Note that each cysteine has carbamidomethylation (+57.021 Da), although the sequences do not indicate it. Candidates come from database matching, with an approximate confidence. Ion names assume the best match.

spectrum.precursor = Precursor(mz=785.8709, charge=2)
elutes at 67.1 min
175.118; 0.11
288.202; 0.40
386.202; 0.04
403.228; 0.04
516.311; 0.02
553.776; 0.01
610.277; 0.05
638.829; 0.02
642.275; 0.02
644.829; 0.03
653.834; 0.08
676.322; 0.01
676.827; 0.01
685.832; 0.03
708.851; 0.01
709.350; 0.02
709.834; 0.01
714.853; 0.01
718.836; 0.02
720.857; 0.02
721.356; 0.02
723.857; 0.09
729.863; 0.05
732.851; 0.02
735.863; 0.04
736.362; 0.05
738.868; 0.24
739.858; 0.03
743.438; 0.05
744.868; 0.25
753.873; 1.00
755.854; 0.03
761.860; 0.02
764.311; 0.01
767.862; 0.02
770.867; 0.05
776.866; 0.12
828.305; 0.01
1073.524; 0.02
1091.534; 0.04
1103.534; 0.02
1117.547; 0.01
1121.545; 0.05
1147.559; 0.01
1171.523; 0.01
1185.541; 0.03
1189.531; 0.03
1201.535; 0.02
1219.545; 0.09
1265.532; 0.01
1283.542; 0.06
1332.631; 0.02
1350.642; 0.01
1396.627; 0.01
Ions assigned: 175.118 (y1) | 288.202 (y2) | 386.202 (y3-NH3) | 403.228 (y3) | 516.311 (y4) | 743.438 (y7) | 753.873 (precursor-CH4SO 2+) | 764.311 (b7-CH4SO) | 776.866 (precursor-H2O 2+) | 828.305 (b7) | 1219.545 (b12-CH4SO) | 1265.532 (b12-H2O) | 1283.542 (b12) | 1332.631 (b13-CH4SO) | 1396.627 (b13)
Proposed sequence: AEISM[Oxidation]LEGAVLDIR with a calcium ion in place of two protons (+37.947 Da); the site is not settled (confidence 40%) / anything else (confidence 60%)
Measured neutral mass: 1569.727 Da

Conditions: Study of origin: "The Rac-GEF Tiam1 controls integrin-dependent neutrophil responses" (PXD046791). The specimen is from Mus musculus. GST-Rac1-G15A pull-down on glutathione beads from fMLP-treated neutrophils; short SDS-PAGE, in-gel trypsin digestion, high-pH reversed-phase fractionation into four fractions (Oasis HLB tips); nanoLC-MS/MS on Orbitrap with FAIMS-Pro. Conditions of this sample: material: neutrophils; treatment: fMLP; bait GST-Rac1-G15A; extract: GST-Rac1-G15A pull-down, high-pH reversed-phase fractions. Digestion was done with trypsin. Tandem mass spectra were obtained on Orbitrap Fusion Lumos by means of HCD fragmentation.